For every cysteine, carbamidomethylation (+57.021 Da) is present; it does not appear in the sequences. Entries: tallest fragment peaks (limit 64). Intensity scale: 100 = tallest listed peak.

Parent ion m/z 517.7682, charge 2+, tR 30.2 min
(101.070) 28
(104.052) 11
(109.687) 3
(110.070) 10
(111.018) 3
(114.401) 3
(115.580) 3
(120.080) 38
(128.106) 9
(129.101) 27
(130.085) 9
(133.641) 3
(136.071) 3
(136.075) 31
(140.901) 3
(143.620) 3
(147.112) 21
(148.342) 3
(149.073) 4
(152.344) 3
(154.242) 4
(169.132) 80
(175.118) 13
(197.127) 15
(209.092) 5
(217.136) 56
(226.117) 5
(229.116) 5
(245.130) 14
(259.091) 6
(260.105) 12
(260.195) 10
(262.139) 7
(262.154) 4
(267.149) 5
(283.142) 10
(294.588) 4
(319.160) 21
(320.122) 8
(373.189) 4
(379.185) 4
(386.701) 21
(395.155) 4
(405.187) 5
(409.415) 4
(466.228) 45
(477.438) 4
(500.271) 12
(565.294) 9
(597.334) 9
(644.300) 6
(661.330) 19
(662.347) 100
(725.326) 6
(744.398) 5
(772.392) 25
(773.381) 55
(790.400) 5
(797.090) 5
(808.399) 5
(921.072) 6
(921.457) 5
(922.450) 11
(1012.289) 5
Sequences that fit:
#1 LMQPVFGDK - 0.99
Formula: C47H75N11O13S
Share of listed intensity explained: 70%
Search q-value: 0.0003
Protein match: Candidate esterase Carbohydrate esterase family 1 (Fjoh_2341, A5FHF6)
Residues: 189-197
Observed mass: 1033.522 Da
Matched peaks:
(101.070) 28 (imm. Q)
(104.052) 11 (imm. M)
(109.687) 3 (?)
(110.070) 10 (?)
(111.018) 3 (?)
(114.401) 3 (?)
(115.580) 3 (?)
(120.080) 38 (imm. F)
(128.106) 9 (?)
(129.101) 27 (y1-H2O)
(130.085) 9 (y1-NH3)
(133.641) 3 (?)
(136.071) 3 (?)
(136.075) 31 (?)
(140.901) 3 (?)
(143.620) 3 (?)
(147.112) 21 (y1)
(148.342) 3 (?)
(149.073) 4 (?)
(152.344) 3 (?)
(154.242) 4 (?)
(169.132) 80 (int(PV-CO))
(175.118) 13 (?)
(197.127) 15 (int(PV))
(209.092) 5 (?)
(217.136) 56 (a2)
(226.117) 5 (int(QP))
(229.116) 5 (?)
(245.130) 14 (b2)
(259.091) 6 (?)
(260.105) 12 (int(MQ))
(260.195) 10 (?)
(262.139) 7 (y2)
(262.154) 4 (?)
(267.149) 5 (?)
(283.142) 10 (?)
(294.588) 4 (?)
(319.160) 21 (y3)
(320.122) 8 (int(FGD))
(373.189) 4 (b3)
(379.185) 4 (?)
(386.701) 21 (y7-H2O(2+))
(395.155) 4 (?)
(405.187) 5 (?)
(409.415) 4 (?)
(466.228) 45 (y4)
(477.438) 4 (?)
(500.271) 12 (?)
(565.294) 9 (y5)
(597.334) 9 (?)
(644.300) 6 (?)
(661.330) 19 (?)
(662.347) 100 (y6)
(725.326) 6 (?)
(744.398) 5 (?)
(772.392) 25 (y7-H2O)
(773.381) 55 (y7-NH3)
(790.400) 5 (y7)
(797.090) 5 (?)
(808.399) 5 (?)
(921.072) 6 (?)
(921.457) 5 (?)
(922.450) 11 (?)
(1012.289) 5 (?)

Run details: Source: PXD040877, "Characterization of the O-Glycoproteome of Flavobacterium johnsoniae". organism=Flavobacterium johnsoniae UW101. Conditions of this sample: strain: UW101; material: soluble fraction; extract: SDS-PAGE gel bands, trypsin digest. Peptides were produced with trypsin as the protease. Source instrument: Orbitrap Fusion Lumos.